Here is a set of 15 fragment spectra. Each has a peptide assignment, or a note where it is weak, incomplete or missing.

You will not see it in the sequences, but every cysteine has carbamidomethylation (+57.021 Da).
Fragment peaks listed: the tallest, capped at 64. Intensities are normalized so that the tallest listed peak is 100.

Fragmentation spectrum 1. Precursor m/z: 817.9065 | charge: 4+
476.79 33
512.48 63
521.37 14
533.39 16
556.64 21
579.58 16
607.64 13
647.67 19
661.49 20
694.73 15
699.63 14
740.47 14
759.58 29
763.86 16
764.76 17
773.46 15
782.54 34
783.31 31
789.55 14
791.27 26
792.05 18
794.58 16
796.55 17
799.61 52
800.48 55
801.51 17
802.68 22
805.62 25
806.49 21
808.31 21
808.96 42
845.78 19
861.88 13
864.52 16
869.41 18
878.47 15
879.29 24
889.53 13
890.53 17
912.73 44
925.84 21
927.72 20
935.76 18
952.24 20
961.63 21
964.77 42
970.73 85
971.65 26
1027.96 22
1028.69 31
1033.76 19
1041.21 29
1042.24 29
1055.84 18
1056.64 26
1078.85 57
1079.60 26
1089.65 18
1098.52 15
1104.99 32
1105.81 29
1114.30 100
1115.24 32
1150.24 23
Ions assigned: none
Leading candidate: unassigned

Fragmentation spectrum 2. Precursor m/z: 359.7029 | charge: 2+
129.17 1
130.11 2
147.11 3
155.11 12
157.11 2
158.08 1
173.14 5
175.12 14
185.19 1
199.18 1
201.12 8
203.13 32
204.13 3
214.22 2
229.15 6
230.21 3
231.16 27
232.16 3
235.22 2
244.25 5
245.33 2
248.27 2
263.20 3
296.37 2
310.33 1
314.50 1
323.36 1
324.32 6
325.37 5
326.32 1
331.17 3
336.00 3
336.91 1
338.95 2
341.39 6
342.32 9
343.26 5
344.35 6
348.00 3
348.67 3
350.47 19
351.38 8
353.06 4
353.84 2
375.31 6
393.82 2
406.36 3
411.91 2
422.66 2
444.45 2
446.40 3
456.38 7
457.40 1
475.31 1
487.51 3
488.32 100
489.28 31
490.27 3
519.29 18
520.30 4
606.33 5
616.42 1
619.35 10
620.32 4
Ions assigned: none
Leading candidate: unknown

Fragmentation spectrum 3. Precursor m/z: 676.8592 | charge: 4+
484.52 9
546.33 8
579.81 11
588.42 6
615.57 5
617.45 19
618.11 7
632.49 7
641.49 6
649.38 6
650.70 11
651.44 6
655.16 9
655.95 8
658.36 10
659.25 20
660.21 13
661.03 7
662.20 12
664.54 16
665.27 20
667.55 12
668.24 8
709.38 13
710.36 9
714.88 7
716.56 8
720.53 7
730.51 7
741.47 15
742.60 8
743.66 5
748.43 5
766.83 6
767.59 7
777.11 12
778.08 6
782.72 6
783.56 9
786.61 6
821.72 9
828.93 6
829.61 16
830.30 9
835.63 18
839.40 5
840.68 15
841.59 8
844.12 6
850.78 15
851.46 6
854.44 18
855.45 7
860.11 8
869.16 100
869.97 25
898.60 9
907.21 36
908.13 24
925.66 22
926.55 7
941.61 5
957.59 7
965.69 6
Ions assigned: none
Leading candidate: no confident match

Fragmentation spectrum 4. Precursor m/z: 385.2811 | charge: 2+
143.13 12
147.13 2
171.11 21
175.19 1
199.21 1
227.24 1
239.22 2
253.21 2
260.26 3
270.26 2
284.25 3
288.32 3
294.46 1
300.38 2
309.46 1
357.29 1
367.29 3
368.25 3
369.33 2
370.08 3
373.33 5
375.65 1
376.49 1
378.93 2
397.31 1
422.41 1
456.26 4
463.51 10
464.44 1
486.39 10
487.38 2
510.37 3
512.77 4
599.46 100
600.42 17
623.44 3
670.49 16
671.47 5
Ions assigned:
143.13 a2
147.13 y1
171.11 b2
260.26 y2
284.25 b3
300.38 y5 2+
373.33 y3
397.31 b4
486.39 y4
487.38 y4 13C
510.37 b5
599.46 y5
600.42 y5 13C
623.44 b6
670.49 y6
671.47 y6 13C
Leading candidate: VALILIK, 90%
Modified residues: none; Explained intensity: 80%; Residues whose order the peaks leave open: none

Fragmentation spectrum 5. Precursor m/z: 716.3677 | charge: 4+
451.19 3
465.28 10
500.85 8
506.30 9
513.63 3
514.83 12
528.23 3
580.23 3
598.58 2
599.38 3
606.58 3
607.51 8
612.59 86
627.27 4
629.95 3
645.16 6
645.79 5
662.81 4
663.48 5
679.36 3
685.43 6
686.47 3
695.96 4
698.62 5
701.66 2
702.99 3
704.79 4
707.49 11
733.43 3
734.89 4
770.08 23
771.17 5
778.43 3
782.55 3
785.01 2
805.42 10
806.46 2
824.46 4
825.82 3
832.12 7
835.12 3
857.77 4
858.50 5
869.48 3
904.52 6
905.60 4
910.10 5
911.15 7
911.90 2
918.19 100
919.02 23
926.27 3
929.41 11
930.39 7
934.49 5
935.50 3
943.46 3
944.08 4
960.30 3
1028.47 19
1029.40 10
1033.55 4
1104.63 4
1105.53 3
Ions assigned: none
Leading candidate: no peptide assigned

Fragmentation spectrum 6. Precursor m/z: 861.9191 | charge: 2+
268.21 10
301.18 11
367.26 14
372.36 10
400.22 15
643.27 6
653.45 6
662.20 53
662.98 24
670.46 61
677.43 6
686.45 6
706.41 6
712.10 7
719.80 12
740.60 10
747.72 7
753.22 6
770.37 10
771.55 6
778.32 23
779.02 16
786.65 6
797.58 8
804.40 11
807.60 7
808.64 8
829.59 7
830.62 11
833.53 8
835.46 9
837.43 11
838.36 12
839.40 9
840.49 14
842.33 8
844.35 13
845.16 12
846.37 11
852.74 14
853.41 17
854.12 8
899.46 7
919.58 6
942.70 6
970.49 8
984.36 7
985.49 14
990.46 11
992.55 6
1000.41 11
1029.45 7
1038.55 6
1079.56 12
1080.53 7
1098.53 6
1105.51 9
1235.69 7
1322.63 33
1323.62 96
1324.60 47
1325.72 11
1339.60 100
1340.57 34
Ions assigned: none
Leading candidate: no confident match

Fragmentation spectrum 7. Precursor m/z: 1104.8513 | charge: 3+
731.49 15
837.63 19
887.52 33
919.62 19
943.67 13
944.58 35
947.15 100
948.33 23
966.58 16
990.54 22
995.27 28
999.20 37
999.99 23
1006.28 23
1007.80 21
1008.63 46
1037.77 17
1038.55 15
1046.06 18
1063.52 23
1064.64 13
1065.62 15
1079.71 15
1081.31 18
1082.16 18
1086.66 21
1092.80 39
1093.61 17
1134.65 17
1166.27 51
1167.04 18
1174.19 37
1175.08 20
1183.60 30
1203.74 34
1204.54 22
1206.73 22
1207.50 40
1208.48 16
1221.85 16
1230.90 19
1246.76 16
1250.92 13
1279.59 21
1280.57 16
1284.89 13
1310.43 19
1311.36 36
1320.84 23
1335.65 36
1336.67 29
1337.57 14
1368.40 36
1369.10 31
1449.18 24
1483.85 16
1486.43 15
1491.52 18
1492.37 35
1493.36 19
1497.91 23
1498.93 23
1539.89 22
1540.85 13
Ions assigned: none
Leading candidate: no reliable match

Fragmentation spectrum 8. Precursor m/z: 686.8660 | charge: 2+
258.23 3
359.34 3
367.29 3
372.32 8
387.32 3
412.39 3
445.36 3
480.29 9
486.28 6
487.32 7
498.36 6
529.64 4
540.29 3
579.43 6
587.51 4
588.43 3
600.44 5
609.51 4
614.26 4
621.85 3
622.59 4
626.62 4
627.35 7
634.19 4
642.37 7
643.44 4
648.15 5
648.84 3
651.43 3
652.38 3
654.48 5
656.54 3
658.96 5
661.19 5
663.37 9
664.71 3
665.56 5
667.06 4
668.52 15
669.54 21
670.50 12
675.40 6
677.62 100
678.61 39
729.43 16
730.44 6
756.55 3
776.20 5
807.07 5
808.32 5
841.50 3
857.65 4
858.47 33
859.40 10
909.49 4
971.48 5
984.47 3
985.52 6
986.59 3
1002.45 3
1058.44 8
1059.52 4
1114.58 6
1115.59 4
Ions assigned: none
Leading candidate: unidentified

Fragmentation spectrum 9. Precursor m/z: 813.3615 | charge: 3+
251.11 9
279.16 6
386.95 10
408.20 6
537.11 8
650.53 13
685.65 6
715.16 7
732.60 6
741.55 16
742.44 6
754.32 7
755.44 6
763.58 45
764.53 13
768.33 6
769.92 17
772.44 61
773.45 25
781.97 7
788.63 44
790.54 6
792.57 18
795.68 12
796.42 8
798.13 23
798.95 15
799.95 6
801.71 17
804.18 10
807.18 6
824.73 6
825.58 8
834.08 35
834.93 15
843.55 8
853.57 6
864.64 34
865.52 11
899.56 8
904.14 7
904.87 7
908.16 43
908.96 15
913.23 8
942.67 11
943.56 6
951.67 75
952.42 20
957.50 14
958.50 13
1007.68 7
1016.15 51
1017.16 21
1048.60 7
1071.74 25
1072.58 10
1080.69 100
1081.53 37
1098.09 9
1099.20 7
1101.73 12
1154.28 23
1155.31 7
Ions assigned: none
Leading candidate: unidentified

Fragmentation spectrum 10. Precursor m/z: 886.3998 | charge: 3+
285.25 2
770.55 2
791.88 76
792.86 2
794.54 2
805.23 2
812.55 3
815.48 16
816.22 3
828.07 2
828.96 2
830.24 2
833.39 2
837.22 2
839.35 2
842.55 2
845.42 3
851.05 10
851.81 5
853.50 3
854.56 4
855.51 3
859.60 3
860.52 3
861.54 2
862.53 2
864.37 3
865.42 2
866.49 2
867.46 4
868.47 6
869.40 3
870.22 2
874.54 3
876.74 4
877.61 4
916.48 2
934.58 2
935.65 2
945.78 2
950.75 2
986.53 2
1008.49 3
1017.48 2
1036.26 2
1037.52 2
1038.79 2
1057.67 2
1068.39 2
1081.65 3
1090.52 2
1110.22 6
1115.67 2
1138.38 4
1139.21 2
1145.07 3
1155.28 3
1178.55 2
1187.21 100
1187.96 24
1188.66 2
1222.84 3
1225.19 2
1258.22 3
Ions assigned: none
Leading candidate: none found

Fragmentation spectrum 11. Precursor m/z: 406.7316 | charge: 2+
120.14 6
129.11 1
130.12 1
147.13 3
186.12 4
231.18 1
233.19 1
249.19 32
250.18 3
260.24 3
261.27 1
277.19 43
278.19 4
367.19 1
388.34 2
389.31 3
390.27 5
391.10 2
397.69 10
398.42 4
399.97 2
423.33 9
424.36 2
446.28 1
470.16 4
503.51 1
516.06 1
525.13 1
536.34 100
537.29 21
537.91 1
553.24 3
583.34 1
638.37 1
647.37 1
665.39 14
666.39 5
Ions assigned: none
Leading candidate: unidentified

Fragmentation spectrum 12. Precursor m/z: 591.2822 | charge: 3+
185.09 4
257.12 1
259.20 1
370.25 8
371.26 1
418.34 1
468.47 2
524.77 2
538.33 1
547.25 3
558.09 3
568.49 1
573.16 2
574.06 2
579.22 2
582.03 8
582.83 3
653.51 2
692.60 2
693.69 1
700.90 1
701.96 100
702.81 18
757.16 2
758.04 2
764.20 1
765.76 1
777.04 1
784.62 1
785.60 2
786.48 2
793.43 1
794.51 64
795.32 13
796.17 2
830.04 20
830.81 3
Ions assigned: none
Leading candidate: unidentified

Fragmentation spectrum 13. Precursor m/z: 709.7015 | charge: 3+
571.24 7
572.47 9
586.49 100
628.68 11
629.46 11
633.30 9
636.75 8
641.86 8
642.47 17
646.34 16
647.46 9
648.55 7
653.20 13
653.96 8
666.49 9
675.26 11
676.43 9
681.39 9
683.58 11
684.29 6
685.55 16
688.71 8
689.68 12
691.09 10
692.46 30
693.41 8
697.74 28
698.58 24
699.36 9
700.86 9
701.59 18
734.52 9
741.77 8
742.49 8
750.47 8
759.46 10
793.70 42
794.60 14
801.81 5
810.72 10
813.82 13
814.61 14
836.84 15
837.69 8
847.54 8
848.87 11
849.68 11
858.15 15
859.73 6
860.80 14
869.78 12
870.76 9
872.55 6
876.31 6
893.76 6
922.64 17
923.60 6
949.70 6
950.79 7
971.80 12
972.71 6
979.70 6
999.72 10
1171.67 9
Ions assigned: none
Leading candidate: unidentified

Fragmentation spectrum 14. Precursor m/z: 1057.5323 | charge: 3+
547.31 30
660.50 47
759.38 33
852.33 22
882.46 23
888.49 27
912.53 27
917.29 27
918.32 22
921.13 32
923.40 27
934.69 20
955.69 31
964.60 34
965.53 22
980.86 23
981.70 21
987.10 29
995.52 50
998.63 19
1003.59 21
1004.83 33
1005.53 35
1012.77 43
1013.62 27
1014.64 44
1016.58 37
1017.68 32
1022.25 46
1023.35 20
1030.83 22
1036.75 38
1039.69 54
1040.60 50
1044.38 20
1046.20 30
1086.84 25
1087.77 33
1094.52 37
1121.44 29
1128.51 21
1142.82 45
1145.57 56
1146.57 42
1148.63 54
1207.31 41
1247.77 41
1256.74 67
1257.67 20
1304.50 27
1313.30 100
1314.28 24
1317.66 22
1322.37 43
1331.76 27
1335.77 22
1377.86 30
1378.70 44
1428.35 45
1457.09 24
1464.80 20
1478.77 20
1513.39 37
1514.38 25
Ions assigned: none
Leading candidate: not identified

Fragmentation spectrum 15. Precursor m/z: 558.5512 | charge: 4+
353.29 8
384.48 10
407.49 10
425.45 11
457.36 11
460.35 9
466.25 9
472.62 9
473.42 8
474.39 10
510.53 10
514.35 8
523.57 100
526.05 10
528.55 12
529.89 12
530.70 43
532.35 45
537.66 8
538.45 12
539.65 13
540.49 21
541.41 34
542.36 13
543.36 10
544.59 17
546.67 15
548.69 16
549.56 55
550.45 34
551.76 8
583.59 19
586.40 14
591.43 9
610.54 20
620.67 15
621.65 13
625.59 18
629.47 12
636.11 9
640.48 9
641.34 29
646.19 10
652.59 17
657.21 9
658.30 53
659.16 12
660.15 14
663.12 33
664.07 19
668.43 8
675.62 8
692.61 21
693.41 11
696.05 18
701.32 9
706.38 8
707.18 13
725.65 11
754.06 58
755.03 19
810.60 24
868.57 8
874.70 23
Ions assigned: none
Leading candidate: none found

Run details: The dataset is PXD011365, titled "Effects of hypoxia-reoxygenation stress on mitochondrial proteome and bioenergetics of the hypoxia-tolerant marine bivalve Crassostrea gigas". The material is from Magallana gigas. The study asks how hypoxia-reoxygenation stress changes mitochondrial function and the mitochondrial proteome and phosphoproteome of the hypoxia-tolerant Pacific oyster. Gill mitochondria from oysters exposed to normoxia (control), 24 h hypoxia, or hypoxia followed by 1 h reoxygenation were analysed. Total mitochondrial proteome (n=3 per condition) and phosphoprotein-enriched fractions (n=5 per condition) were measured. Digest: trypsin. The fragment scans are low resolution (about ±0.5 m/z).